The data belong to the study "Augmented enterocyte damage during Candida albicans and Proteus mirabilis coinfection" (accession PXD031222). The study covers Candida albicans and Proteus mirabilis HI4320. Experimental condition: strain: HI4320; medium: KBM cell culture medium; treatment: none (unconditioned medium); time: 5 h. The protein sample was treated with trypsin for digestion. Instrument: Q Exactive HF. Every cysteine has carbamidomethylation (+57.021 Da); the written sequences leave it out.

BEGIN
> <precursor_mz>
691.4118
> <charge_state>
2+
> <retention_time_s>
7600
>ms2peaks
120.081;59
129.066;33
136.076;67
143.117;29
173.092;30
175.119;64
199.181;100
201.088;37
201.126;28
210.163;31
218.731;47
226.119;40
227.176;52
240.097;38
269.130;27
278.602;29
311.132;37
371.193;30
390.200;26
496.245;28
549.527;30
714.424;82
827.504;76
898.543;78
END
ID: LLEQAIAQNLLR
Certainty: 90%
Elemental formula: C61H108N18O18
Theoretical neutral mass: 1380.8089 Da
Precursor mass error: +0.1 ppm
Intensity explained: 44%
Bond coverage: 5 of 11
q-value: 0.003
Protein: RecBCD enzyme subunit RecD (recD, B4F2F6)
Neutral mass: 1380.809 Da
Assignments: 175.119 -> y1, 199.181 -> a2, 227.176 -> b2, 371.193 -> LEQ internal, 714.424 -> y6, 827.504 -> y7, 898.543 -> y8